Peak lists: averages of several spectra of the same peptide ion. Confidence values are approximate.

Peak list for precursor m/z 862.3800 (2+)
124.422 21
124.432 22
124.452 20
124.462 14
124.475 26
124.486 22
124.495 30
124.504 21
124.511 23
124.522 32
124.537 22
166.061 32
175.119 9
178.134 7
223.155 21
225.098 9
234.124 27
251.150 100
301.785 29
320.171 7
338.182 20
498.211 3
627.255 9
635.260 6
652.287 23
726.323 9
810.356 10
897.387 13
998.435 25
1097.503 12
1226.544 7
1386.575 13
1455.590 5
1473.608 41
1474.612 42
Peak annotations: 251.150 b2, 1474.612 y13 isotope, 1473.608 y13, 998.435 y9, 652.287 y5, 223.155 a2, 338.182 b3, 1386.575 b13, 897.387 y8, 1097.503 y10, 810.356 y7, 175.119 y1, 627.255 b5, 225.098 HS internal, 726.323 b6, 320.171 b3-H2O, 1226.544 b12, 635.260 y5-NH3, 1455.590 y13-H2O, 498.211 b4
Match: LHSC[Carbamidomethyl]EVTSGTPGC[Carbamidomethyl]YR
How sure: secure
PTMs: carbamidomethylation on C4 and carbamidomethylation on C13
Elemental formula: C70H110N22O25S2
Matched intensity: 52%
Protein match: Outer membrane lipoprotein RcsF (rcsF, P69411)
Location: 106-120
Species: Escherichia coli
Stretches of unproven order: L1-H2, G9-T10, P11-G12

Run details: Sampled organism(s): Escherichia coli. Which fragmentation method? HCD.